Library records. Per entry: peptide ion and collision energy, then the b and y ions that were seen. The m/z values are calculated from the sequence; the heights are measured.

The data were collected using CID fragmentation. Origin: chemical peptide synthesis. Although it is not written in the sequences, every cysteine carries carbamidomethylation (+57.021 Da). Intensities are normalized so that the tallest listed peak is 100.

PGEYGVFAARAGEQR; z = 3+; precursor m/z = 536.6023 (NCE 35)
155.0815	4	b2
175.1190	2	y1
284.1241	23	b3
303.1775	35	y2
358.6935	2	y6^2+
394.2121	4	y7^2+
429.7307	7	y8^2+
432.2201	2	y3
447.1874	15	b4
489.2416	4	y4
503.2649	29	y9^2+
504.2089	7	b5
524.7642	18	b10^2+
552.7991	12	y10^2+
560.2787	6	y5
581.3098	50	y11^2+
588.7935	2	b12^2+
603.2773	6	b6
653.3148	23	b13^2+
662.8415	61	y12^2+
716.3798	2	y6
717.3441	3	b14^2+
727.3628	85	y13^2+
750.3457	2	b7
755.8735	100	y14^2+
821.3828	1	b8

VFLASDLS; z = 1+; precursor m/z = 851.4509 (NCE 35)
360.2282	3	b3
431.2653	3	b4
492.2300	4	y5
518.2973	2	b5
605.3141	9	y6
633.3243	23	b6
746.4083	100	b7
752.3825	4	y7

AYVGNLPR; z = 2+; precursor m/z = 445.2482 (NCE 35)
235.1077	54	b2
272.1717	27	y2
328.1979	24	y6^2+
334.1761	27	b3
385.2558	6	y3
391.1976	5	b4
409.7296	7	y7^2+
499.2987	10	y4
505.2405	3	b5
556.3202	75	y5
618.3246	8	b6
655.3886	100	y6

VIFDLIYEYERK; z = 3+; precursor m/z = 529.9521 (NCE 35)
213.1598	5	b2
614.8140	1	y9^2+
688.3483	100	y10^2+
744.8903	5	y11^2+

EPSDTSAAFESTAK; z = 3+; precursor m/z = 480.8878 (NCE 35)
227.1026	14	b2
341.6740	29	y6^2+
377.1925	14	y7^2+
406.2296	43	y4
412.7111	14	y8^2+
506.7509	43	y10^2+
535.2722	43	y5
564.2644	14	y11^2+
607.7804	100	y12^2+
682.3406	29	y6
688.2784	14	b7
759.3156	14	b8

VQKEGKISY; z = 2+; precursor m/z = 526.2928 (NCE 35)
182.0812	11	y1
228.1343	33	b2
243.1396	1	b4^2+
269.1132	21	y2
356.2292	3	b3
382.1973	4	y3
392.2398	6	b7^2+
412.7292	31	y7^2+
435.7558	28	b8^2+
476.7585	15	y8^2+
485.2718	15	b4
510.2922	4	y4
542.2933	2	b5
567.3137	20	y5
670.3882	11	b6
696.3563	33	y6
783.4723	24	b7
824.4512	100	y7
870.5043	7	b8
952.5098	2	y8

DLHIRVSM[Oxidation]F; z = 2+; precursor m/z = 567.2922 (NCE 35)
166.0863	2	y1
313.1216	6	y2
366.1772	24	b3
400.1537	5	y3
411.2350	4	b7^2+
453.2367	100	y7^2+
479.2613	8	b4
484.7527	51	b8^2+
499.2221	4	y4
509.7787	29	y8^2+
635.3624	11	b5
655.3232	26	y5
734.4308	9	b6
768.4073	34	y6
821.4628	7	b7
905.4662	5	y7
968.4982	4	b8

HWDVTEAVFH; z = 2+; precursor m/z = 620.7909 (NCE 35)
301.6503	4	y5^2+
303.1452	48	y2
320.1479	1	b5^2+
324.1455	55	b2
352.1741	3	y6^2+
384.6692	3	b6^2+
401.7083	4	y7^2+
402.2136	12	y3
420.1878	7	b7^2+
439.1725	15	b3
459.2218	2	y8^2+
469.7220	6	b8^2+
473.2507	41	y4
538.2408	25	b4
543.2562	14	b9^2+
552.2615	14	y9^2+
602.2933	61	y5
639.2885	6	b5
703.3409	31	y6
768.3311	16	b6
802.4094	36	y7
839.3682	28	b7
917.4363	80	y8
938.4366	85	b8
1085.5051	100	b9
1103.5156	69	y9

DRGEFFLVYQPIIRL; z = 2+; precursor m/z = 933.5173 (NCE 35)
458.1994	3	b4
611.4239	6	y5
739.4825	3	y6
752.3362	2	b6
789.9194	2	b13^2+
865.4203	3	b7
867.9699	12	b14^2+
876.0038	100	y14^2+
902.5458	12	y7
964.4887	6	b8
1001.6143	9	y8
1114.6982	7	y9
1127.5520	4	b9
1255.6106	11	b10
1261.7667	5	y10
1408.8351	8	y11
1465.7474	2	b12
1578.8315	2	b13
1594.8992	7	y13

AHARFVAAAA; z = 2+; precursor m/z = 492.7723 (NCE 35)
161.0921	2	y2
209.1033	2	b2
303.1663	4	y4
341.6928	2	b6^2+
377.2114	5	b7^2+
412.7299	38	b8^2+
436.2415	1	b4
448.2485	100	b9^2+
457.2538	6	y9^2+
682.3784	6	b6
753.4155	4	b7
776.4413	4	y8
824.4526	8	b8
895.4897	1	b9

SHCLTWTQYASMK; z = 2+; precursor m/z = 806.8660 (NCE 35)
225.0982	2	b2
278.1533	2	y2
365.1853	9	y3
385.1289	23	b3
436.2224	7	y4
498.2129	16	b4
589.2584	1	b9^2+
599.2606	31	b5
668.2930	1	b11^2+
694.8205	5	y11^2+
727.3444	15	y6
733.8132	3	b12^2+
763.3500	13	y12^2+
785.3399	21	b6
828.3920	40	y7
886.3876	8	b7
1014.4713	72	y8
1115.5190	71	y9
1177.5095	12	b9
1228.6030	52	y10
1248.5466	20	b10
1335.5786	5	b11
1388.6337	100	y11
1466.6191	5	b12

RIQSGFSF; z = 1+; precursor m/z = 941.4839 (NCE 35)
270.1924	4	b2
398.2510	16	b3
457.2082	8	y4
485.2831	9	b4
542.3045	16	b5
544.2402	8	y5
672.2988	49	y6
689.3729	29	b6
776.4050	100	b7
785.3828	10	y7

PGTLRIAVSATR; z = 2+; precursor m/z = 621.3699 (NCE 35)
175.1190	3	y1
256.1292	7	b3
276.1666	2	y2
302.6743	2	y6^2+
347.2037	5	y3
355.2214	4	b7^2+
359.2163	2	y7^2+
369.2133	4	b4
404.7556	3	b8^2+
434.2358	16	y4
437.2669	6	y8^2+
448.2716	3	b9^2+
483.7902	6	b10^2+
493.8089	11	y9^2+
525.3143	23	b5
533.3042	16	y5
534.3140	6	b11^2+
544.3328	8	y10^2+
572.8435	18	y11^2+
604.3413	100	y6
638.3984	7	b6
709.4355	11	b7
717.4254	55	y7
808.5040	28	b8
895.5359	8	b9
966.5731	21	b10
1067.6207	25	b11

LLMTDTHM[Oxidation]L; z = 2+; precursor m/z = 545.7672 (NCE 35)
227.1754	34	b2
279.1373	2	y2
358.2159	6	b3
416.1962	4	y3
432.6831	31	y7^2+
459.2636	6	b4
480.2199	32	b8^2+
489.2252	11	y8^2+
517.2439	16	y4
574.2905	7	b5
632.2708	14	y5
675.3382	2	b6
733.3185	41	y6
812.3971	8	b7
864.3590	100	y7
959.4325	5	b8
977.4431	3	y8